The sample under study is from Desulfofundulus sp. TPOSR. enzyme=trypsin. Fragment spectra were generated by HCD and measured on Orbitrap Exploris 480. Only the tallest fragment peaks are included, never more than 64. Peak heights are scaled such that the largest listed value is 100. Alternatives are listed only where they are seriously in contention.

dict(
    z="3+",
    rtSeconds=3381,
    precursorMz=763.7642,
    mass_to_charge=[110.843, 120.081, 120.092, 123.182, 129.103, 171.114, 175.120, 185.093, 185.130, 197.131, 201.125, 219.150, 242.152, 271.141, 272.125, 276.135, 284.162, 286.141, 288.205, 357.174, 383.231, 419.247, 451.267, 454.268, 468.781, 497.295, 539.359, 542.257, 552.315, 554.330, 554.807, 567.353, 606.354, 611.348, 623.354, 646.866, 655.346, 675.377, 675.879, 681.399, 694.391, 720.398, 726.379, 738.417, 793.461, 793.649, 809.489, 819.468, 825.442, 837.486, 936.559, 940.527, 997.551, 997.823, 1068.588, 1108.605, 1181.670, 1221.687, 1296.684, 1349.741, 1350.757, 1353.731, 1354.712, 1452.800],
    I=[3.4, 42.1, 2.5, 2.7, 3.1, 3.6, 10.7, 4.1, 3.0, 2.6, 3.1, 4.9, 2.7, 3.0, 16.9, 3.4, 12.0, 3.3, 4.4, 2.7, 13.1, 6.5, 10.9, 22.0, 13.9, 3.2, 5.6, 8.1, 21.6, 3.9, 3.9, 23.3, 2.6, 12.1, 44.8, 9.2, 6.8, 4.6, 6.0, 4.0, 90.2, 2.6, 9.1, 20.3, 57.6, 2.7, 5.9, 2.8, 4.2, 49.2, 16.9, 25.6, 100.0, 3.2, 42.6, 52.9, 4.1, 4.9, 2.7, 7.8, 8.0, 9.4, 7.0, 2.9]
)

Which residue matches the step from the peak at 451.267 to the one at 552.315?
Delta = 101.048; match: threonine (T) (residue mass 101.048).

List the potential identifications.
  SPVVALGGGVVGDLAGFVAATYLR | 0.95
  PSVVALGGGVVGDLAGFVAATYLR | 0.05

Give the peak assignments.
Imm-F at 120.081, int(VA) at 171.114, y1 at 175.120, b2 at 185.093, int(AL) at 185.130, int(PV) at 197.131, int(ALG) at 242.152, int(GGGV) at 271.141, int(VGD) at 272.125, int(AGF) at 276.135, b3 at 284.162, int(GDL) at 286.141, y2 at 288.205, b4 at 383.231, y3 at 451.267, b5 at 454.268, a6 at 539.359, y4 at 552.315, b6 at 567.353, y5 at 623.354, b8 at 681.399, y6 at 694.391, b9 at 738.417, y7 at 793.461, a10 at 809.489, b10-H2O at 819.468, b10 at 837.486, b11 at 936.559, y8 at 940.527, y9 at 997.551, y10 at 1068.588, b13 at 1108.605, y11 at 1181.670, b14 at 1221.687, b16 at 1349.741, y13 at 1353.731, y14 at 1452.800

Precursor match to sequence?
Theoretical m/z 763.7582; mass error +7.8 ppm.

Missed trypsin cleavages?
Missed sites: 0.

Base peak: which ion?
m/z 997.551 is assigned as y9, that is, the last 9 residues (GFVAATYLR), charge 1+.